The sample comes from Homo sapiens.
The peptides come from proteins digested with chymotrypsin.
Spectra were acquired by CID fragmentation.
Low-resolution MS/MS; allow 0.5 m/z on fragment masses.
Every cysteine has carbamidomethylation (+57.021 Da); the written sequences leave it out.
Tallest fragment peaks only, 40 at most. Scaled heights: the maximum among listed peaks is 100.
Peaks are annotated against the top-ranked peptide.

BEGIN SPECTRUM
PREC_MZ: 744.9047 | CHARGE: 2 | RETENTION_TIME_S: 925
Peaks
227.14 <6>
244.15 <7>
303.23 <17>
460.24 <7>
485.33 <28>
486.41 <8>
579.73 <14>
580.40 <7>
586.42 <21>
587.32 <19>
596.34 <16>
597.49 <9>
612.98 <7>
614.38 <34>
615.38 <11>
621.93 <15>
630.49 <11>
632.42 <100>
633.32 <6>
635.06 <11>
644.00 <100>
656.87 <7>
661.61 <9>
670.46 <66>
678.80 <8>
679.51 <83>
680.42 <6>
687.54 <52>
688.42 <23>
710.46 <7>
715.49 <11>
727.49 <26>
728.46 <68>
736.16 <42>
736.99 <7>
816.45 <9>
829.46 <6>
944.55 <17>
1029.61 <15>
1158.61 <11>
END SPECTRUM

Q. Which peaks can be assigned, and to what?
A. y(4) (460.24), b(10)^2 (579.73), b(11)^2 (644.00), b(12)^2 (679.51), y(12)^2 (687.54), prec-H2O^2 (736.16), y(7) (816.45), b(7) (829.46), y(8) (944.55), b(9) (1029.61), b(10) (1158.61)

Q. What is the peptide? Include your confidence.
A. DAETKKRAEEKAL, probability 0.99

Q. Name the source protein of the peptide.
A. Neprilysin (MME, P08473), residues 462 to 474.

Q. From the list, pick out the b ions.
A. b7, b9, b10, b11 and b12.

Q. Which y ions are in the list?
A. y4, y7, y8 and y12.